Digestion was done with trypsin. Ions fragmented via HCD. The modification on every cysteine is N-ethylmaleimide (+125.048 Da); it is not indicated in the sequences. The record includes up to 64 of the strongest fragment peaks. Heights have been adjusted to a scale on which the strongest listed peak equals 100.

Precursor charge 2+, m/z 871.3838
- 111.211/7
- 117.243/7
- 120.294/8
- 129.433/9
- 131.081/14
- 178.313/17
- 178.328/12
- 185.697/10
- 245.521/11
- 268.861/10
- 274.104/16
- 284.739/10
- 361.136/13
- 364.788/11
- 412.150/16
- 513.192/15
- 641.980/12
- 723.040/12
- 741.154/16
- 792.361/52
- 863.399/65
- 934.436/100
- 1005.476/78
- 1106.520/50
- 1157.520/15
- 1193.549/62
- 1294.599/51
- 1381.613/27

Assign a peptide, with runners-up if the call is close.
1. SADSSTSTAAASNETWR, almost certain, 99%

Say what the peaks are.
* 792.36 = y6
* 863.40 = y7
* 934.44 = y8
* 1005.48 = y9
* 1106.52 = y10
* 1193.55 = y11
* 1294.60 = y12
* 274.10 = b3
* 361.14 = b4
* 131.08 = a2

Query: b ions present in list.
b3 and b4.

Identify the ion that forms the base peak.
m/z 934.436 represents y8, namely the last 8 residues (AASNETWR), charge 1+.

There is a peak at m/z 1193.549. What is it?
m/z 1193.549 = y11; the last 11 residues (STAAASNETWR), charge 1+.